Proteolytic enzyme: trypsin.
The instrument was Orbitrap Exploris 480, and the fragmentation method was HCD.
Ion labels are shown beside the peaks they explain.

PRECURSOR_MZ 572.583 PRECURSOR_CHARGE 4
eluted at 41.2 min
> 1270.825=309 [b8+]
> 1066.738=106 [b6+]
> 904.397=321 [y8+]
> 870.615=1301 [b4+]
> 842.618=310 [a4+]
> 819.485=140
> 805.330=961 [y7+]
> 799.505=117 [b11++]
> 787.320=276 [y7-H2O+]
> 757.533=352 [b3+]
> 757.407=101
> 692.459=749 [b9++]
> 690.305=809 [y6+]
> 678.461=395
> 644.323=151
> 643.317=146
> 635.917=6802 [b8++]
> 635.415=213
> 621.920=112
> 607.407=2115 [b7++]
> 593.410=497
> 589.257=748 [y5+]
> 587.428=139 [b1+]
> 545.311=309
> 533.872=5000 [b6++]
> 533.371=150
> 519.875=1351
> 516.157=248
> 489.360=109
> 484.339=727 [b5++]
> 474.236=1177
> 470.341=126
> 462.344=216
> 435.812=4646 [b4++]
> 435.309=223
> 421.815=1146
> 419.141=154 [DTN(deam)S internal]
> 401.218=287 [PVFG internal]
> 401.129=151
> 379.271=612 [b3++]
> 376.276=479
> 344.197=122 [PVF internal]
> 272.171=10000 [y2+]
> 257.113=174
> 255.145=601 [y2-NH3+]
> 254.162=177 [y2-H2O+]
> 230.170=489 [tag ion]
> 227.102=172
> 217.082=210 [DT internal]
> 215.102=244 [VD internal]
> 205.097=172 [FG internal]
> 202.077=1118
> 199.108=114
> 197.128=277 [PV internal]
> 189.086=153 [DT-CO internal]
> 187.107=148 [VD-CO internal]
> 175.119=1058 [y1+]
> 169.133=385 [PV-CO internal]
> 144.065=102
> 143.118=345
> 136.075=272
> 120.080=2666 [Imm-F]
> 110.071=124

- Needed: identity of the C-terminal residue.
  The residue is arginine (R).

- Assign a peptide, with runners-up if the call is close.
  (tmt)-K(tmt)LGIPVFGIVDTN(deam)SDPR - secure, 98%

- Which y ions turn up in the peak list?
  y1, y2, y5, y6, y7 and y8.